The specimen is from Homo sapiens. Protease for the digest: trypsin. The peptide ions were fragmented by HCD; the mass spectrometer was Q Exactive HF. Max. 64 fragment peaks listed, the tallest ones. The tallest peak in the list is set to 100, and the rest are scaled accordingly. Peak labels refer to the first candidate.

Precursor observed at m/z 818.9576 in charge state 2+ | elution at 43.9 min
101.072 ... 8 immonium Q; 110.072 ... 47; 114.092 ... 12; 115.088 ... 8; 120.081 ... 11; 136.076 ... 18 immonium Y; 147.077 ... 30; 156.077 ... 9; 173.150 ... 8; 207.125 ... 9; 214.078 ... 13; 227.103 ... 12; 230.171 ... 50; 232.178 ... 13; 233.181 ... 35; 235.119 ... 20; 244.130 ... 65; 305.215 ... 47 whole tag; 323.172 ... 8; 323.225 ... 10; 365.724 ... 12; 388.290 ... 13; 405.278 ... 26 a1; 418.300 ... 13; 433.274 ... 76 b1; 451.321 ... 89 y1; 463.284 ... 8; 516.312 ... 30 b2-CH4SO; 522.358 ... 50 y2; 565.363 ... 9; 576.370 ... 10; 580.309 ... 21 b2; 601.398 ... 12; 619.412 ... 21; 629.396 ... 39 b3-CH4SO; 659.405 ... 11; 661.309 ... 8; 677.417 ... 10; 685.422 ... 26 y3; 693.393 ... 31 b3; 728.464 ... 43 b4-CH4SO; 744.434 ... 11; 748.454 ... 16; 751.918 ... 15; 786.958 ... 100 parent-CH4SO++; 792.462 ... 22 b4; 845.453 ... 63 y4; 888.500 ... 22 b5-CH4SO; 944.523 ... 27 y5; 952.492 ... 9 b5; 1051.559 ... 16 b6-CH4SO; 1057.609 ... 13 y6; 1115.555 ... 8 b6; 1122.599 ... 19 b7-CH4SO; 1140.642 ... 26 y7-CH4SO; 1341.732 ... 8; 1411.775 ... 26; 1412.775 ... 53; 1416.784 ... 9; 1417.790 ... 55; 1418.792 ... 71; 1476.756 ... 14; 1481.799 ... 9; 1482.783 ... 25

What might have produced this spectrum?
(tmtpro)-QM(ox)LVC(cam)YAK(tmtpro)
Estimated confidence: 0.99
Competing matches: nothing close

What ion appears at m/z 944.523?
The ion observed at m/z 944.523 is y5. It represents the last 5 residues (VCYAK), charge 1+.